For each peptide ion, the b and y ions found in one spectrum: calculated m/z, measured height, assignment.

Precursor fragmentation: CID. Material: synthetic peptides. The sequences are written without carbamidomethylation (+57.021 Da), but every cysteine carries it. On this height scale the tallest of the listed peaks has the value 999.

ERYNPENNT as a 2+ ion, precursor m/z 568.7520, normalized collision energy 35
- 234.108(70) "y2"
- 286.151(120) "b2"
- 330.659(40) "b5^2+"
- 348.151(130) "y3"
- 452.201(100) "b7^2+"
- 477.194(140) "y4"
- 504.231(60) "y8^2+"
- 509.223(999) "b8^2+"
- 563.257(639) "b4"
- 574.247(130) "y5"
- 688.290(60) "y6"
- 789.353(240) "b6"
- 851.353(120) "y7"
- 903.396(280) "b7"
- 1007.454(20) "y8"
- 1017.438(150) "b8"

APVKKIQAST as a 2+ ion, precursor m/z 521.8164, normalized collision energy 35
- 169.097(110) "b2"
- 207.098(40) "y2"
- 268.166(110) "b3"
- 278.135(10) "y3"
- 324.190(10) "y6^2+"
- 383.253(310) "b7^2+"
- 388.237(90) "y7^2+"
- 396.261(150) "b4"
- 406.193(110) "y4"
- 418.771(200) "b8^2+"
- 437.771(160) "y8^2+"
- 462.287(809) "b9^2+"
- 486.298(999) "y9^2+"
- 637.440(180) "b6"
- 647.372(270) "y6"
- 765.498(250) "b7"
- 775.467(420) "y7"
- 836.535(120) "b8"
- 874.536(230) "y8"
- 923.567(40) "b9"
- 971.588(20) "y9"

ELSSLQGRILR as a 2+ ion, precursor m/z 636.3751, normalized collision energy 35
- 243.134(67) "b2"
- 288.203(100) "y2"
- 371.738(33) "y6^2+"
- 401.287(166) "y3"
- 428.280(67) "y7^2+"
- 471.796(100) "y8^2+"
- 515.312(200) "y9^2+"
- 571.854(999) "y10^2+"
- 614.410(166) "y5"
- 742.468(67) "y6"
- 855.552(33) "y7"
- 871.463(133) "b8"
- 984.547(100) "b9"
- 1097.631(599) "b10"

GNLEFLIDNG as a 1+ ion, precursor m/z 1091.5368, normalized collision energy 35
- 531.277(146) "y5"
- 561.267(97) "b5"
- 674.351(707) "b6"
- 678.346(317) "y6"
- 787.435(999) "b7"
- 807.388(97) "y7"
- 902.462(560) "b8"
- 920.472(97) "y8"
- 1016.505(999) "b9"
- 1034.515(24) "y9"

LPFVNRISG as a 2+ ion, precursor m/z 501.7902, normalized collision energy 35
- 163.071(20) "y2"
- 211.144(60) "b2"
- 358.213(50) "b3"
- 364.216(40) "b6^2+"
- 396.722(70) "y7^2+"
- 420.758(110) "b7^2+"
- 432.257(20) "y4"
- 445.248(999) "y8^2+"
- 457.281(60) "b4"
- 464.274(100) "b8^2+"
- 546.299(200) "y5"
- 571.324(10) "b5"
- 645.368(180) "y6"
- 727.425(30) "b6"
- 792.436(290) "y7"
- 840.509(50) "b7"
- 889.489(70) "y8"

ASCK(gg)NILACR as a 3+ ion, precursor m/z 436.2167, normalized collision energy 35
- 159.076(20) "b2"
- 175.119(10) "y1"
- 203.597(20) "y3^2+"
- 260.139(150) "y4^2+"
- 316.681(60) "y5^2+"
- 319.107(20) "b3"
- 335.150(90) "y2"
- 338.148(50) "b5^2+"
- 373.703(30) "y6^2+"
- 394.690(589) "b6^2+"
- 406.187(999) "y3"
- 451.232(500) "b7^2+"
- 486.750(40) "b8^2+"
- 494.771(30) "y7^2+"
- 519.271(869) "y4"
- 561.245(40) "b4"
- 566.766(40) "b9^2+"
- 574.787(130) "y8^2+"
- 618.303(20) "y9^2+"
- 632.355(40) "y5"
- 675.288(80) "b5"
- 788.372(120) "b6"

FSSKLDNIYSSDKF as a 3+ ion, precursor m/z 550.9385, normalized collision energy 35
- 166.086(81) "y1"
- 235.108(70) "b2"
- 292.140(23) "y5^2+"
- 294.181(23) "y2"
- 373.671(465) "y6^2+"
- 396.698(58) "b7^2+"
- 409.208(81) "y3"
- 430.213(93) "y7^2+"
- 450.235(46) "b4"
- 453.240(523) "b8^2+"
- 487.235(35) "y8^2+"
- 496.240(569) "y4"
- 534.772(325) "b9^2+"
- 544.748(46) "y9^2+"
- 563.319(35) "b5"
- 578.288(70) "b10^2+"
- 583.272(906) "y5"
- 621.804(116) "b11^2+"
- 665.338(23) "y11^2+"
- 678.346(58) "b6"
- 679.317(70) "b12^2+"
- 708.854(302) "y12^2+"
- 743.365(581) "b13^2+"
- 746.336(999) "y6"
- 752.370(197) "y13^2+"
- 792.389(325) "b7"
- 859.420(12) "y7"
- 905.473(453) "b8"
- 1068.536(23) "b9"